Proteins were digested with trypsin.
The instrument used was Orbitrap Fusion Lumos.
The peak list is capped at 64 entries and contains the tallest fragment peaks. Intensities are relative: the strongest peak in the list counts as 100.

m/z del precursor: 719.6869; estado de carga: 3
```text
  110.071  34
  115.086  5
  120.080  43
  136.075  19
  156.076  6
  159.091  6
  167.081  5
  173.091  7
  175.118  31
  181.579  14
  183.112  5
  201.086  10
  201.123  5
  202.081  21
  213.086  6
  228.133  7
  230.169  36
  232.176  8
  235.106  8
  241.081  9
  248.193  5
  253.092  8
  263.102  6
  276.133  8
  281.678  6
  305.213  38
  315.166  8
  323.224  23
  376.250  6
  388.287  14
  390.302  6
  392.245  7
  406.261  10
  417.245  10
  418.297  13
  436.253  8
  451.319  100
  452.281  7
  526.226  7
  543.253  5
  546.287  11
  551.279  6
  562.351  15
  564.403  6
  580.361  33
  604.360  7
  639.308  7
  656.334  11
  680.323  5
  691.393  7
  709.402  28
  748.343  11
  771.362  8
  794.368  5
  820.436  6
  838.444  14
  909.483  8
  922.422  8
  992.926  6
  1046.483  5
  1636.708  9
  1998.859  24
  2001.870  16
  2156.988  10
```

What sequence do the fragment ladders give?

Precursor record: m/z 719.6869 | charge 3+ | neutral mass 2156.039 Da.

In the y series, reading runs from the C-terminus and begins at water plus a proton (19.018):
y1 451.319: +432.301 = K(+304.21)
y2 580.361: +129.042 = E
y3 709.402: +129.041 = E
y4 838.444: +129.042 = E
y5 909.483: +71.039 = A
What remains between the final y ion and the whole peptide (MH+)? 1247.56 = a gap, left open

b series, read from the N-terminus, starting from a proton (1.007):
b2 202.081: +201.074 = perhaps N + S (order unknown)
b3 315.166: +113.085 = L/I
b5 543.253: +228.087 = perhaps M + P, or N + N (order unknown)
b6 656.334: +113.081 = L/I
b7 771.362: +115.028 = D
b9 1046.483: +275.121 = perhaps F + Q (order unknown)

Given the precursor mass, the b ion at 1046.483 and the y ion at 909.483 break bonds that are 202.09 apart: perhaps A + M, or T + T (order unknown)

So far the sequence reads <gap 201.074>L<gap 228.087>LD<gap 275.121><gap 202.09>AEEEK(tmtpro), with masses in place of the unread parts. Leu and Ile weigh the same, so both are written L.

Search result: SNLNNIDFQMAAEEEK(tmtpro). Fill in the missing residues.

The gap of 201.074 is SN, calculated 201.075.
The gap of 228.087 is NN, calculated 228.086.
The gap of 275.121 is FQ, calculated 275.127.
The gap of 202.09 is MA, calculated 202.078.
Whole peptide: calculated 2156.038 Da, measured 2156.039.

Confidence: 0.99
Peaks accounted for: 120.08 (imm(F)) | 202.08 (b2) | 281.68 (y2-H2O++) | 305.21 (tag ion) | 315.17 (b3) | 451.32 (y1) | 526.23 (b5-NH3) | 543.25 (b5) | 562.35 (y2-H2O) | 580.36 (y2) | 639.31 (b6-NH3) | 656.33 (b6) | 691.39 (y3-H2O) | 709.40 (y3) | 771.36 (b7) | 820.44 (y4-H2O) | 838.44 (y4) | 909.48 (y5) | 1046.48 (b9)